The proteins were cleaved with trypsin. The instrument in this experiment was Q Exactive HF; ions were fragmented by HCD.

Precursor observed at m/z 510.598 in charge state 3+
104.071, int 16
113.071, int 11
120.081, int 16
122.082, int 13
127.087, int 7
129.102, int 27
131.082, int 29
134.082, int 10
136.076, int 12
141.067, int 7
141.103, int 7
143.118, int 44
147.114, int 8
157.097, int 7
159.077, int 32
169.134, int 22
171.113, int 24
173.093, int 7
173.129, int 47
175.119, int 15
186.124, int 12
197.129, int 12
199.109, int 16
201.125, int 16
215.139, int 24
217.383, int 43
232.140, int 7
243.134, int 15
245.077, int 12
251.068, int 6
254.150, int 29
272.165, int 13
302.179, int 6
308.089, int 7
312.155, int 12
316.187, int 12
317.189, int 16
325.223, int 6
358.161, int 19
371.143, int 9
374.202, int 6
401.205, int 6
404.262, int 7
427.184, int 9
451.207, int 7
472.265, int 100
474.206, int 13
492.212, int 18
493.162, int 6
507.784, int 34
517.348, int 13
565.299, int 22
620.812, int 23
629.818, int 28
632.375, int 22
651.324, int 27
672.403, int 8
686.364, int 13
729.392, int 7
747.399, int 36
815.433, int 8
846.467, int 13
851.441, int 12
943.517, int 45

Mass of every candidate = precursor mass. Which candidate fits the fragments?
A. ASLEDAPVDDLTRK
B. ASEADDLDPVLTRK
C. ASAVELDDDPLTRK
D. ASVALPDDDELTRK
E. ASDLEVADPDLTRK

(A)
Count of matched b and y ions: 16 for A, 5 for B, 5 for C, 5 for D and 7 for E.

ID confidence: almost certain
Ions assigned: 472.265 = y8^2, 173.129 = int. SL-28, 943.517 = y8, 747.399 = y6, 507.784 = y9^2, 159.077 = b2, 131.082 = a2, 254.150 = b3-18, 629.818 = y11^2, 129.102 = y1-18, 215.139 = int. LT, 620.812 = y11-18^2, 565.299 = y10^2, 169.134 = int. PV-28, 632.375 = y5, 358.161 = int. LED, 201.125 = int. SL, 243.134 = int. LE, 846.467 = y7, 686.364 = y12^2, 517.348 = y4, 272.165 = b3, 245.077 = int. ED, 312.155 = int. PVD, 197.129 = int. PV, 427.184 = int. PVDD, 147.114 = y1, 404.262 = y3, 141.067 = b2-18, 729.392 = y6-18, 374.202 = y6^2, 401.205 = b4